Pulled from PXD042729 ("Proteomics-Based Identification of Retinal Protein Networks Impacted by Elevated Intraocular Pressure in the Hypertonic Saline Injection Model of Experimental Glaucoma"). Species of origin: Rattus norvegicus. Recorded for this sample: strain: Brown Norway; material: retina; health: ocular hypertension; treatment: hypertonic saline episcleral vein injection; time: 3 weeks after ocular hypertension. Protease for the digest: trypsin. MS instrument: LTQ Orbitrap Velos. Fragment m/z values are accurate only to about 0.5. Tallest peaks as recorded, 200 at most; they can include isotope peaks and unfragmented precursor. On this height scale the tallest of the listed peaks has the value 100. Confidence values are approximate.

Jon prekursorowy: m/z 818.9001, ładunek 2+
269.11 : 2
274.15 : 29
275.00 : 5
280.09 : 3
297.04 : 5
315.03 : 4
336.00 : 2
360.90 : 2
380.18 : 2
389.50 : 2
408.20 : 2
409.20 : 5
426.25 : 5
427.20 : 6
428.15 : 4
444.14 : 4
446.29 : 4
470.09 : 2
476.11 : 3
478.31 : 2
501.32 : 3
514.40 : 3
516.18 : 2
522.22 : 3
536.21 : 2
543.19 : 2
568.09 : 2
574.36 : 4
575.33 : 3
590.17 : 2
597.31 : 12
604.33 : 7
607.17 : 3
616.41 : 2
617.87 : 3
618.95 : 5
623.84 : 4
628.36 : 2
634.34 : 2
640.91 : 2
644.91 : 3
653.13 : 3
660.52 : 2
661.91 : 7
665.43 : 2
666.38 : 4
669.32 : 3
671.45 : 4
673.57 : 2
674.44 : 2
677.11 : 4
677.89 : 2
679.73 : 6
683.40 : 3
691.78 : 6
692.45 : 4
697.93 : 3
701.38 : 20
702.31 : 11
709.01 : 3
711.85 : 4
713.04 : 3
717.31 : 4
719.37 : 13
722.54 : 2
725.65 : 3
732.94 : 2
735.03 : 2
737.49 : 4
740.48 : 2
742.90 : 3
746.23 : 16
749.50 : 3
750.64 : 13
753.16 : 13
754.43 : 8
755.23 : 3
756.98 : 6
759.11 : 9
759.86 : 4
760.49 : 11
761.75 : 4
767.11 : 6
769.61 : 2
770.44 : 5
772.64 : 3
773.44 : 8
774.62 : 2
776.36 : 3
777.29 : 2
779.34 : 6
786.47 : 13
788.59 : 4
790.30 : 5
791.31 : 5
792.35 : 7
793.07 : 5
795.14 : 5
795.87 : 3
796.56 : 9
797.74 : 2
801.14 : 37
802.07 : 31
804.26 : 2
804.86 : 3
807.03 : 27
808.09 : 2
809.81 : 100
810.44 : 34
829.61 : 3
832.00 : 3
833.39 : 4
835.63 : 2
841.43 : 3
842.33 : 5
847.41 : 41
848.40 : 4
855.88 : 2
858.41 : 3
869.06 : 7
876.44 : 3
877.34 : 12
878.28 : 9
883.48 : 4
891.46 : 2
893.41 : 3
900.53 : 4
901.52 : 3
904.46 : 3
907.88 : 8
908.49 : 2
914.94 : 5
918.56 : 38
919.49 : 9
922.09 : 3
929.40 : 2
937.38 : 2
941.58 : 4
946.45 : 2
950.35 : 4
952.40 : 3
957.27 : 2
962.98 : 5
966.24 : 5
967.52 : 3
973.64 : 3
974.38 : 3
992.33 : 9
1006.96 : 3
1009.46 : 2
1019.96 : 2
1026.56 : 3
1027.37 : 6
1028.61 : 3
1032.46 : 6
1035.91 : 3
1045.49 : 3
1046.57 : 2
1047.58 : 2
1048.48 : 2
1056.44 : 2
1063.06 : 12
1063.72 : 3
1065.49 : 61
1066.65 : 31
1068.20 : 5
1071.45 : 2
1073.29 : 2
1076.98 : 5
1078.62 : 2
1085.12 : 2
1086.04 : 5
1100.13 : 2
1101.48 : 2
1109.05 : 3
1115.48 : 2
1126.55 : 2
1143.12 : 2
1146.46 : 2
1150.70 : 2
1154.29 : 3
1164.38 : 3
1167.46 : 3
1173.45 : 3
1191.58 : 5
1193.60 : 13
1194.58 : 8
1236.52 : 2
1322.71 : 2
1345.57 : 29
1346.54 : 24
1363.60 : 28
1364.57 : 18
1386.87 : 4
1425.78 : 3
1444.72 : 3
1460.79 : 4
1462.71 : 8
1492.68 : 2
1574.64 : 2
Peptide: ENAEKFASSVQGDVR, secure
Molecular formula: C68H109N21O26
Error: +0.2 ppm
Source protein: Ketimine reductase mu-crystallin (Crym, Q9QYU4)
Location: 171-185
Protein's organism: Rattus norvegicus
Measured neutral mass: 1635.786 Da
Order not shown by the fragments: N2-A3, S9-V10, G12-D13
Identified fragments:
274.15  y2
297.04  b3-H2O
315.03  b3
427.20  b4-NH3
444.14  b4
446.29  y4
574.36  y5
597.31  y11²⁺
701.38  b6-H2O
719.37  b6
754.43  y14²⁺
760.49  y7
790.30  b7
809.81  p-H2O²⁺
847.41  y8
848.40  y8 isotope
877.34  b8
918.56  y9
919.49  y9 isotope
946.45  b9-H2O
1045.49  b10-H2O
1046.57  b10-H2O isotope
1065.49  y10
1066.65  y10 isotope
1191.58  b11
1193.60  y11
1194.58  y11 isotope
1322.71  y12
1345.57  b13-H2O
1363.60  b13
1364.57  b13 isotope
1444.72  b14-H2O
1462.71  b14